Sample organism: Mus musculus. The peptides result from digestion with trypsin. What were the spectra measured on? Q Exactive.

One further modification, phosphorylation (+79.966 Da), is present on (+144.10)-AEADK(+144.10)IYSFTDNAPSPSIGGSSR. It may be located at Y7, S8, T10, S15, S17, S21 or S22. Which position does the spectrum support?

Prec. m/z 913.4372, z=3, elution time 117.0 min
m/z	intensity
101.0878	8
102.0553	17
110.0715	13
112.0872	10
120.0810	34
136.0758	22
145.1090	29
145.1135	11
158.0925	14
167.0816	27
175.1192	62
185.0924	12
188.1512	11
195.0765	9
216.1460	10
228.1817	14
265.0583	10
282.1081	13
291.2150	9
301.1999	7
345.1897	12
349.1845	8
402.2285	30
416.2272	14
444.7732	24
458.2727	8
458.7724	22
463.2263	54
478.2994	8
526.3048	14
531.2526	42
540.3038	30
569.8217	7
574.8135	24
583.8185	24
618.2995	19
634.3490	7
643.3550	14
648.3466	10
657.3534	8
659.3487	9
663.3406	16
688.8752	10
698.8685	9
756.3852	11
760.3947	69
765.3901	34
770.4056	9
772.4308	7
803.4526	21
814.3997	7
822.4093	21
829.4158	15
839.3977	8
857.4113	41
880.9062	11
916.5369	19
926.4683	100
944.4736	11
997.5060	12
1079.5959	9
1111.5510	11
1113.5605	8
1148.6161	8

The modification is assigned to S15: (+144.10)-AEADK(+144.10)IYSFTDNAPS(+79.97)PSIGGSSR. ion(s): y7+ at 663.3406 and y8+ at 760.3947 | fits: S15 | does not fit: S17. The site that agrees with b11++ at 765.3901 and b12++ at 822.4093 is S15 and not T10. It is S15, and not S21, that fits y5+ at 463.2263, y7+ at 663.3406 and y8+ at 760.3947.

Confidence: 0.99
Peak identities:
102.06: immonium E
112.09: immonium R-NH3
120.08: immonium F
136.08: immonium Y
145.11: intact tag
158.09: y1-NH3+
167.08: int PS-H2O
175.12: y1+
185.09: int PS
188.15: a1+
216.15: b1+
265.06: int PS(+79.97)
345.19: b2+
349.18: y3+
402.23: b5++
416.23: b3+
458.77: b6++
463.23: y5+
531.25: b4+
540.30: b7++
574.81: b8-H2O++
583.82: b8++
648.35: b9-H2O++
657.35: b9++
663.34: y7+
698.87: b10-H2O++
756.39: b11-H2O++
760.39: y8+
765.39: b11++
803.45: b5+
822.41: b12++
829.42: y9-H3PO4+
916.54: b6+
926.47: y10-H3PO4+
997.51: y11-H3PO4+
1079.60: b7+
1111.55: y12-H3PO4+
1148.62: b8-H2O+